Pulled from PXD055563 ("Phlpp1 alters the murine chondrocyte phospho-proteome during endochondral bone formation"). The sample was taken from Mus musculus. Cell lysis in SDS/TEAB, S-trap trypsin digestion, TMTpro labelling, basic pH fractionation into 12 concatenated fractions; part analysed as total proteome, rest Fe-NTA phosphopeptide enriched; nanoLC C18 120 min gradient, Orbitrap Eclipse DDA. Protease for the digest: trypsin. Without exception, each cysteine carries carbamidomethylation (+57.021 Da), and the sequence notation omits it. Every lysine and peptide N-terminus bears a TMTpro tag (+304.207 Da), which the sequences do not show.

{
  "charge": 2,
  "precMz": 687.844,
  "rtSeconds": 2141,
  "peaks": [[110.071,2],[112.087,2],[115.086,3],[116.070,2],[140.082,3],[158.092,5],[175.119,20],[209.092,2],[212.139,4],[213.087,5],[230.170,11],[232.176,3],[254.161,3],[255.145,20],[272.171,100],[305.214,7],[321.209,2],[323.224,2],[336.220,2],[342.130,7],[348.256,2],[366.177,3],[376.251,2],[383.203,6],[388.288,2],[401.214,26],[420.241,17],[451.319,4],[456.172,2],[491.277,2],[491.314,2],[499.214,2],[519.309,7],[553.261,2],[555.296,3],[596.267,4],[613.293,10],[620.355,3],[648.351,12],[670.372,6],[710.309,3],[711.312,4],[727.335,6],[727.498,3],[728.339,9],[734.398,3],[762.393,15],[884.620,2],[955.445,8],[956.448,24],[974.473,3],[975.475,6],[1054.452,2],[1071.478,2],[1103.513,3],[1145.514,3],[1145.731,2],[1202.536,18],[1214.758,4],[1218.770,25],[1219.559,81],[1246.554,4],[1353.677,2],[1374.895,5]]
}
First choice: DVENPDEPR (confidence 0.99)
Formula: C51[13C]7H92N14[15N]2O22 | Intensity explained: 54% | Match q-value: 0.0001 | Protein: Rab3 GTPase-activating protein non-catalytic subunit (Rab3gap2, Q8BMG7) | Residues: 962-970 | Neutral mass: 1373.673 Da | Order taken from the database: P5-D6
Assigned peaks:
mz,ion
272.171,y2
401.214,y3
175.119,y1
255.145,y2-17
420.241,b1
762.393,b4
648.351,b3
613.293,y5
955.445,y8
342.130,int(PDE)
519.309,b2
305.214,tag ion
727.335,y6
383.203,y3-18
213.087,int(PD)
158.092,y1-17
596.267,y5-17
1103.513,b7
710.309,y6-17
254.161,y2-18
974.473,b6
620.355,a3
734.398,a4
456.172,int(ENPD)
112.087,imm R-17
491.314,a2
499.214,y4-17